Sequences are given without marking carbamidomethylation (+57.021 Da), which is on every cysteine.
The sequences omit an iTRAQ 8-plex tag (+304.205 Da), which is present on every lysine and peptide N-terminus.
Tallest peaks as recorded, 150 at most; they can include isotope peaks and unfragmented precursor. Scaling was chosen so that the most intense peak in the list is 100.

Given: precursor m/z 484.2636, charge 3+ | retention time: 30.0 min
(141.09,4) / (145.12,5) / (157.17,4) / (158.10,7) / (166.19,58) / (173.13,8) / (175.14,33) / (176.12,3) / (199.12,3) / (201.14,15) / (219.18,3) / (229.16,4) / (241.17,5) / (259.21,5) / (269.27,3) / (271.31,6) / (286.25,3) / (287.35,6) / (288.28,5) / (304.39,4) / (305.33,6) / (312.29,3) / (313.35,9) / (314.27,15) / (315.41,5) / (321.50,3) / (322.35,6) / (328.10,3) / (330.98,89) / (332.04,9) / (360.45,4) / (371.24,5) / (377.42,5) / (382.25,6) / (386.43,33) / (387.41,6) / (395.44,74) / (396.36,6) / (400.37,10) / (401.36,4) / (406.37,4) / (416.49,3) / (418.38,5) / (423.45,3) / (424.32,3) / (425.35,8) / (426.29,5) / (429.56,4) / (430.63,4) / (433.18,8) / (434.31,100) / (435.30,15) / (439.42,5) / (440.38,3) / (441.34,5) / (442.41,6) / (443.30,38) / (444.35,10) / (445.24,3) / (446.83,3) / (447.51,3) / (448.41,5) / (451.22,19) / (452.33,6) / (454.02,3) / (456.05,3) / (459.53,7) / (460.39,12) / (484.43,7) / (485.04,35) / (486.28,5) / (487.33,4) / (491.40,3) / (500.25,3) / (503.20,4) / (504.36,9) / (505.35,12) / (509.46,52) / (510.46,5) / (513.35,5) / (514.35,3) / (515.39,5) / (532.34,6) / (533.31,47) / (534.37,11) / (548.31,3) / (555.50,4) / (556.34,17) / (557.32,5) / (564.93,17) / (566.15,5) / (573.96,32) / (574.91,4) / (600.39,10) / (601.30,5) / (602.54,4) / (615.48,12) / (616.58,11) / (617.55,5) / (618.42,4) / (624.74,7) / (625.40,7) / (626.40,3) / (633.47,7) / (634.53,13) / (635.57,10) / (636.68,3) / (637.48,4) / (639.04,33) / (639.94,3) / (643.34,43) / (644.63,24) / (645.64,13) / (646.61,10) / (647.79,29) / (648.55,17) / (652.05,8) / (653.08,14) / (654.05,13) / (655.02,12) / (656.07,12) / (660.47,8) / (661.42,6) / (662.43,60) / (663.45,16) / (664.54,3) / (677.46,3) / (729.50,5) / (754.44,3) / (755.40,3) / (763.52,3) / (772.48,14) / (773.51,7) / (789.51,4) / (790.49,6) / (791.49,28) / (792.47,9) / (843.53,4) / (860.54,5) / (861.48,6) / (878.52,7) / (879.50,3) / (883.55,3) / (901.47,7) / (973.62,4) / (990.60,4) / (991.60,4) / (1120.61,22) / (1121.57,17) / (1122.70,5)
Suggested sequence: EVEESLERR (prob. 99%)
Mods: only the fixed ones | Elemental formula: C53[13C]7H103N18[15N]O22 | Calculated mass: 1449.7730 Da | Precursor error: -2.8 ppm | Cleavages seen: 8 of 8 | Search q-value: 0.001 | Protein match: E3 ubiquitin-protein transferase MAEA (Maea, Q5RKJ1) | Precursor neutral mass: 1449.769 Da
Fragment assignments: 434.31: b1 | 330.98: y5++ | 395.44: y6++ | 662.43: b3 | 166.19: y2++ | 509.46: y8++ | 533.31: b2 | 443.30: y3-NH3 | 175.14: y1 | 639.04: b8++ | 386.43: y6-H2O++ | 791.49: b4 | 1120.61: b7 | 556.34: y4-NH3 | 1121.57: b7 isotope | 663.45: b3 isotope | 314.27: y2-NH3 | 435.30: b1 isotope | 772.48: y6-NH3 | 505.35: a2 | 460.39: y3 | 534.37: b2 isotope | 444.35: y3-NH3 isotope | 792.47: b4 isotope | 660.47: y5 | 773.51: y6-NH3 isotope | 878.52: b5 | 557.32: y4-NH3 isotope | 515.39: b2-H2O | 991.60: b6 | 789.51: y6 | 879.50: b5 isotope

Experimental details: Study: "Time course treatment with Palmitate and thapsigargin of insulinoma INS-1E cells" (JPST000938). Sample species: Rattus rattus. Conditions of this sample: material: INS-1E insulinoma cells; strain: INS-1E. The digestion used trypsin. Instrument: LTQ Orbitrap Velos; fragmentation: CID. Expect fragment mass errors of up to 0.5 m/z.